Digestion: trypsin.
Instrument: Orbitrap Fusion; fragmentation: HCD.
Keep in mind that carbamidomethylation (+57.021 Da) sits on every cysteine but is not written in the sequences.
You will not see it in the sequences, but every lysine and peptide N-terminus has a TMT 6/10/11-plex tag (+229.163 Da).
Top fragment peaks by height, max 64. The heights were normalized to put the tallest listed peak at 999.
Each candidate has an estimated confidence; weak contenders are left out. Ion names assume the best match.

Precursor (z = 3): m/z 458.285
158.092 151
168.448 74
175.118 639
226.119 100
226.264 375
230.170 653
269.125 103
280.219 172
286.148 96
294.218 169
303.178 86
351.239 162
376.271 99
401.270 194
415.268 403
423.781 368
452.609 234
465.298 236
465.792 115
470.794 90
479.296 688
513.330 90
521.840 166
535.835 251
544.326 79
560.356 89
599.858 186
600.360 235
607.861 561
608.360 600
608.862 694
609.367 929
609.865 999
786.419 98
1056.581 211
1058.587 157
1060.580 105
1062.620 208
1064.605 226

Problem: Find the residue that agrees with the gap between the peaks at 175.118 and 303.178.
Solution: Gap 128.060: glutamine (Q), residue mass 128.059.

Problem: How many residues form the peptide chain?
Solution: It contains 7 residues.

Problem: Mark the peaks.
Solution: y1 = 175.118, y2 = 303.178, y4 = 544.326, y6 = 786.419, b1^2+ = 294.218, b2^2+ = 351.239, b3^2+ = 415.268, b4^2+ = 479.296, b5^2+ = 535.835, b6^2+ = 599.858, y1-NH3 = 158.092, y2-NH3 = 286.148, parent-NH3^3+ = 452.609, cleaved tag = 230.170, b6^2+ isotope = 600.360

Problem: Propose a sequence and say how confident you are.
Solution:
1. KNQQLQR 0.99

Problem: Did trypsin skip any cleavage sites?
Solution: missed=1; after K1.

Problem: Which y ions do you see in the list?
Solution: y1, y2, y4 and y6.

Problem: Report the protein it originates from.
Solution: Translation initiation factor eIF2B subunit epsilon (EIF2B5, Q13144), residues 699 to 705.

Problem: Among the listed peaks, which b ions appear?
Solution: b1, b2, b3, b4, b5 and b6.